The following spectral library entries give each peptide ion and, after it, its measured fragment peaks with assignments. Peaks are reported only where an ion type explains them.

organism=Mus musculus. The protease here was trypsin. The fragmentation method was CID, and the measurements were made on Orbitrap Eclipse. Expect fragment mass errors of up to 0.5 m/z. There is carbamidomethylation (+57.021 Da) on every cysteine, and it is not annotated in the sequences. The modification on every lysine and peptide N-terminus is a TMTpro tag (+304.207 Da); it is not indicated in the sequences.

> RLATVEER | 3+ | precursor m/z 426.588
175.12 : 12 <y1>
231.30 : 3 <b1++>
304.25 : 43 <y2>
373.95 : 3 <b4++>
409.49 : 7 <y7++>
415.26 : 8 <y3-H2O>
487.97 : 100 <b6++>
552.64 : 42 <b7++>
633.43 : 3 <y5>
817.53 : 2 <y7>
Match confidence: 99%